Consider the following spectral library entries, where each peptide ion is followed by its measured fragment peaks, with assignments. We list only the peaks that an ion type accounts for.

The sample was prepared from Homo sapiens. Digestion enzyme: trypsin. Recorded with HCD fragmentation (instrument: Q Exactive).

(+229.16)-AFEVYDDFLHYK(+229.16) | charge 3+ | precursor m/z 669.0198
1329.648	74 "b9"
1301.665	14 "a9"
1216.573	200 "b8"
1188.578	80 "a8"
1166.604	16 "y7"
1069.504	715 "b7"
954.477	158 "b6"
839.450	130 "b5"
811.450	14 "a5"
789.484	61 "y4"
676.392	814 "b4"
658.372	14 "b4-H2O"
648.390	97 "a4"
577.318	628 "b3"
549.323	112 "a3"
539.339	1000 "y2"
493.193	13 "int VYDD"
448.276	146 "b2"
420.281	46 "a2"
394.123	80 "int YDD"
376.276	615 "y1"
338.703	326 "y3++"
301.207	164 "b1"
301.130	79 "int HY"
279.097	69 "int YD"
277.118	58 "int FE"
273.212	52 "a1"
273.134	96 "int HY-CO"
251.150	70 "int LH"
251.103	10 "int YD-CO"
249.124	17 "int FE-CO"
231.061	18 "int DD"
230.170	373 "intact tag"
223.156	19 "int LH-CO"
136.076	227 "immonium Y"
120.081	444 "immonium F"
Probability correct: 99%

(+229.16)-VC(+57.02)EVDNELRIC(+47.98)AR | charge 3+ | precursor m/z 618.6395
1075.490	113 "b7"
946.453	95 "b6"
832.407	214 "b5"
779.411	129 "y6"
717.378	83 "b4"
672.841	227 "b9++"
666.335	98 "y5"
664.334	77 "b9-NH3++"
590.317	185 "a3"
489.269	190 "b2"
397.150	114 "y3"
329.238	175 "b1"
301.244	119 "a1"
246.156	897 "y2"
230.170	1000 "intact tag"
229.129	63 "y2-NH3"
175.119	943 "y1"
158.093	147 "y1-NH3"
157.109	38 "y1-H2O"
133.043	164 "immonium C(cam)"
Probability correct: 90%

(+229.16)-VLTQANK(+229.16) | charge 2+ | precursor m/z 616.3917
903.545	236 "y6"
856.511	41 "b6"
790.461	159 "y5"
773.436	11 "y5-NH3"
742.468	87 "b5"
689.414	85 "y4"
672.390	49 "y4-NH3"
671.430	115 "b4"
653.419	32 "b4-H2O"
643.436	39 "a4"
607.880	44 "parent-NH3++"
607.386	30 "parent-H2O++"
561.355	159 "y3"
543.371	115 "b3"
525.359	12 "b3-H2O"
490.318	134 "y2"
473.293	28 "y2-NH3"
442.323	201 "b2"
414.328	39 "a2"
376.275	182 "y1"
329.238	410 "b1"
301.243	245 "a1"
230.170	1000 "intact tag"
230.113	17 "int TQ"
Probability correct: 99%

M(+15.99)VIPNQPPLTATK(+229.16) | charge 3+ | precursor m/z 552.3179
956.599	44 "y7"
859.542	209 "y6"
841.532	60 "y6-H2O"
699.351	171 "b6"
649.407	331 "y4"
548.361	281 "y3"
478.802	126 "y7++"
477.323	382 "y2"
469.797	39 "y7-H2O++"
459.311	32 "y2-H2O"
421.271	56 "y6-H2O++"
376.275	1000 "y1"
360.195	395 "b3"
340.162	270 "int PNQ"
308.196	63 "int PPL"
296.196	95 "b3-CH4SO"
247.111	261 "b2"
230.170	880 "intact tag"
230.160	46 "y2-H2O++"
219.116	271 "a2"
183.113	26 "b2-CH4SO"
Probability correct: 99%

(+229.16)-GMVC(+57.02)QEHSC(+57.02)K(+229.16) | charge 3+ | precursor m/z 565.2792
1000.471	20 "y6-NH3"
934.430	382 "b6"
917.403	61 "b6-NH3"
906.436	183 "a6"
889.432	34 "y5"
871.425	26 "y5-H2O"
805.389	310 "b5"
777.395	152 "a5"
760.398	248 "y4"
742.388	83 "y4-H2O"
677.330	408 "b4"
649.337	142 "a4"
623.338	1000 "y3"
605.328	32 "y3-H2O"
589.268	25 "y7++"
579.765	34 "b8++"
571.259	22 "b8-H2O++ iso1"
570.759	22 "b8-H2O++"
559.275	83 "parent-H2O+++"
536.306	417 "y2"
536.249	56 "b7++"
527.735	17 "b7-NH3++"
517.300	668 "b3"
489.305	179 "a3"
418.232	497 "b2"
418.138	19 "int C(+57.02)QE"
390.237	148 "a2"
385.127	30 "int HSC(+57.02)"
380.701	181 "y4++"
376.275	282 "y1"
371.696	99 "y4-H2O++"
289.096	78 "int C(+57.02)Q"
287.192	90 "b1"
267.108	35 "int EH"
260.106	29 "int VC(+57.02)"
259.196	15 "a1"
249.098	77 "int EH-H2O"
230.170	525 "intact tag"
225.098	104 "int HS"
197.103	19 "int HS-CO"
133.043	165 "immonium C(cam)"
Probability correct: 99%